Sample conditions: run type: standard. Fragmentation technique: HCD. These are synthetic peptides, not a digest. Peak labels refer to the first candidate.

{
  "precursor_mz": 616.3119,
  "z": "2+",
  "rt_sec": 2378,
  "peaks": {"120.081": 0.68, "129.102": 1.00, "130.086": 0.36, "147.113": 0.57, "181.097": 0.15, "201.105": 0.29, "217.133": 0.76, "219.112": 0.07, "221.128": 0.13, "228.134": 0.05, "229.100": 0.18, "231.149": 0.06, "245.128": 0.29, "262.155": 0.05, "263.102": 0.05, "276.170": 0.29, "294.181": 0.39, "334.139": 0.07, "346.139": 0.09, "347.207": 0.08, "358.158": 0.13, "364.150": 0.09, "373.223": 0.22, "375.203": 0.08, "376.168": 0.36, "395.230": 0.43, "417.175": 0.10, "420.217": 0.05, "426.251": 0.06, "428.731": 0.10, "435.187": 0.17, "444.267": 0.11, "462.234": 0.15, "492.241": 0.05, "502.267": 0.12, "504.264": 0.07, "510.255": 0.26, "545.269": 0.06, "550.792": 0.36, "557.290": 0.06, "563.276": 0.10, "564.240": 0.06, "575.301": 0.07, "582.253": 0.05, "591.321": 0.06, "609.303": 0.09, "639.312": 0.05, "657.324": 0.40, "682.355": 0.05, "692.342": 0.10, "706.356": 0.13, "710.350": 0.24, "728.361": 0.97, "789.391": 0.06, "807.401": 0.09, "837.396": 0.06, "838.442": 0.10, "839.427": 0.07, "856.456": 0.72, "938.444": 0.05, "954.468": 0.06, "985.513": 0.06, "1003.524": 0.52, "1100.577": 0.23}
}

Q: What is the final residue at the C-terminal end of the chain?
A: Lysine, K.

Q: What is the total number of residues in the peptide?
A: Number of residues: 10.

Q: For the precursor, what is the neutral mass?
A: Evaluating 2 × (m/z − 1.00728) gives 1230.609 Da.

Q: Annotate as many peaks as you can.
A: 120.08 [immonium F] | 129.10 [y1-H2O] | 130.09 [y1-NH3] | 147.11 [y1] | 201.11 [a2] | 217.13 [PF-CO internal] | 219.11 [AF internal] | 229.10 [b2] | 245.13 [PF internal] | 263.10 [FD internal] | 276.17 [y2-H2O] | 294.18 [y2] | 334.14 [AFD internal] | 346.14 [FDT-H2O internal] | 347.21 [FKA internal] | 358.16 [b3-H2O] | 364.15 [FDT internal] | 373.22 [PFK internal] | 376.17 [b3] | 395.23 [y3] | 420.22 [y7-NH3++] | 428.73 [y7++] | 435.19 [AFDT internal] | 462.23 [KAFD internal] | 492.24 [y4-H2O] | 502.27 [y8++] | 504.26 [b4] | 510.26 [y4] | 550.79 [y9++] | 557.29 [b5-H2O] | 575.30 [b5] | 639.31 [y5-H2O] | 657.32 [y5] | 706.36 [PFKAFD internal] | 710.35 [y6-H2O] | 728.36 [y6] | 837.40 [b7] | 838.44 [y7-H2O] | 839.43 [y7-NH3] | 856.46 [y7] | 938.44 [b8] | 985.51 [y8-H2O] | 1003.52 [y8] | 1100.58 [y9]

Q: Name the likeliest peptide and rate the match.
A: MPFKAFDTFK
Probability correct: 0.99